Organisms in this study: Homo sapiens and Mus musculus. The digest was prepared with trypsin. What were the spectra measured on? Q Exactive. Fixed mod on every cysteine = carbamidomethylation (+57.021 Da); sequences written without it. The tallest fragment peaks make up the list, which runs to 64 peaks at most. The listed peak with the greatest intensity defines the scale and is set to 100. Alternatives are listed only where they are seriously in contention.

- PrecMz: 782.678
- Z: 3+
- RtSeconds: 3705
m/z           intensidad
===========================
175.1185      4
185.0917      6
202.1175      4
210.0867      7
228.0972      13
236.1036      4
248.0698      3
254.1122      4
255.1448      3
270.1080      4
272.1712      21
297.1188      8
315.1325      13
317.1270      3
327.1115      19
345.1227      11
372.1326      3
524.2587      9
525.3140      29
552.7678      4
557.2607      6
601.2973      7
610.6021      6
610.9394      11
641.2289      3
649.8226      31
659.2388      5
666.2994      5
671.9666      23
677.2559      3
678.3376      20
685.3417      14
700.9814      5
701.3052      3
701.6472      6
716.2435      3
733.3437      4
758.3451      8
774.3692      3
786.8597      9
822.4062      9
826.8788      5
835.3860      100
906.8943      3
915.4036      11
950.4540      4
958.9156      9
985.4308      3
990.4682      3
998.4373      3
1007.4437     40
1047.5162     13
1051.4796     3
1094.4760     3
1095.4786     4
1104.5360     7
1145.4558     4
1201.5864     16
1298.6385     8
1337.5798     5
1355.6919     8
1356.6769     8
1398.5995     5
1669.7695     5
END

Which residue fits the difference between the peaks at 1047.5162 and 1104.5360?
For a gap of 57.0198, the match is glycine (G), with residue mass 57.0215.

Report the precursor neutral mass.
2345.012 Da; that is (m/z − 1.00728) times 3.

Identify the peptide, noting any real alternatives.
#1 ASSSPSCPGCGPPGPGAHCPGVPR - 0.99

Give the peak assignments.
175.12 y1 +R, 272.17 y2 +P, 525.31 y5 +PGV, 685.34 y6 +C, 822.41 y7 +H, 950.45 y9 +GA, 1047.52 y10 +P, 524.26 y10(2+), 1104.54 y11 +G, 552.77 y11(2+), 1201.59 y12 +P, 601.30 y12(2+), 1298.64 y13 +P, 649.82 y13(2+), 678.34 y14(2+) +G, 758.35 y15(2+) +C, 786.86 y16(2+) +G, 1669.77 y17 +P, 835.39 y17(2+), 915.40 y18(2+) +C, 958.92 y19(2+) +S, 1007.44 y20(2+) +P, 1094.48 y22(2+) +SS, 677.26 b7, 255.14 y2-NH3, 826.88 y17-NH3(2+), 906.89 y18-NH3(2+), 998.44 y20-H2O(2+), 228.10 b3-H2O, 315.13 b4-H2O, 659.24 b7-H2O, 185.09 SP internal, 248.07 SC internal, 327.11 PSC-H2O internal, 345.12 PSC internal, 372.13 PGCG internal

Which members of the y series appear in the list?
y1, y2, y5, y6, y7, y9, y10, y11, y12, y13, y14, y15, y16, y17, y18, y19, y20 and y22.